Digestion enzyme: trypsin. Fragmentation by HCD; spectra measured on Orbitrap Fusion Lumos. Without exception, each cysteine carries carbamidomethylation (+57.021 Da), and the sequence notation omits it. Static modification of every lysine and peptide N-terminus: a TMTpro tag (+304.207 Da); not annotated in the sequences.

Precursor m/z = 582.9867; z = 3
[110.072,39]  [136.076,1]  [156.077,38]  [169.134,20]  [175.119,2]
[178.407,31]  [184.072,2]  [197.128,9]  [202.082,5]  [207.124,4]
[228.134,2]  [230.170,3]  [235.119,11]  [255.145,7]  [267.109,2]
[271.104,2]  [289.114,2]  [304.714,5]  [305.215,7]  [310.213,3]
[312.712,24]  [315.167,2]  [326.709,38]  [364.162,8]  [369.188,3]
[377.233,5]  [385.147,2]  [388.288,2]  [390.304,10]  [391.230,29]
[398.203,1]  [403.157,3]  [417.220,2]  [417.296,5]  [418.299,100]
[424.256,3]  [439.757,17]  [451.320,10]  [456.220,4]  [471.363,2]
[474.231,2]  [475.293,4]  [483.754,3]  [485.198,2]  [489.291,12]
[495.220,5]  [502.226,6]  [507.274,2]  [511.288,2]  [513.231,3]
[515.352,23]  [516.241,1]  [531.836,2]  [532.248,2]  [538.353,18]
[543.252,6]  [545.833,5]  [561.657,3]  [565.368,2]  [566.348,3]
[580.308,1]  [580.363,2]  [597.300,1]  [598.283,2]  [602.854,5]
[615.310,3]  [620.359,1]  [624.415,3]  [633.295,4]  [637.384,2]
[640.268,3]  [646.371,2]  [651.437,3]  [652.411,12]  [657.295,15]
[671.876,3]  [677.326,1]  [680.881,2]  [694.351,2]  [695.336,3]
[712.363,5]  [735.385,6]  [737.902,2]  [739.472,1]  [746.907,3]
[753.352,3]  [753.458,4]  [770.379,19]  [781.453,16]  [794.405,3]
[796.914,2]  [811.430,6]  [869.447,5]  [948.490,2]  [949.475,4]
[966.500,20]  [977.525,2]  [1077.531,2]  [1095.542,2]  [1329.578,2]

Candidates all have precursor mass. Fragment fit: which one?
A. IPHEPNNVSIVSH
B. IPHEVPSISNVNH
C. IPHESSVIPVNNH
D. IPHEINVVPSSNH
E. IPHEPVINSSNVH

E

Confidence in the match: confident
Peak labels:
mz,ion
110.072,immonium H
156.077,y(1)+
169.134,internal-PV-CO
184.072,internal-NS-H2O
197.128,internal-PV
202.082,internal-NS
207.124,internal-PH-CO
228.134,internal-IN
235.119,internal-PH
255.145,y(2)+
267.109,internal-HE
271.104,internal-NSS-H2O
289.114,internal-NSS
305.215,tag ion
310.213,internal-PVI
315.167,internal-INS
326.709,b(3)++
364.162,internal-PHE
369.188,y(3)+
390.304,a(1)+
391.230,b(4)++
403.157,internal-NSSN
418.299,b(1)+
424.256,internal-PVIN
439.757,b(5)++
456.220,y(4)+
483.754,y(9)++
489.291,b(6)++
511.288,internal-PVINS
515.352,b(2)+
543.252,y(5)+
545.833,b(7)++
602.854,b(8)++
624.415,a(3)+
640.268,y(6)-NH3+
646.371,b(9)++
652.411,b(3)+
657.295,y(6)+
680.881,b(10)-H2O++
737.902,b(11)-H2O++
746.907,b(11)++
753.352,y(7)-NH3+
753.458,a(4)+
770.379,y(7)+
781.453,b(4)+
869.447,y(8)+
948.490,y(9)-H2O+
949.475,y(9)-NH3+
966.500,y(9)+
1077.531,y(10)-H2O+
1095.542,y(10)+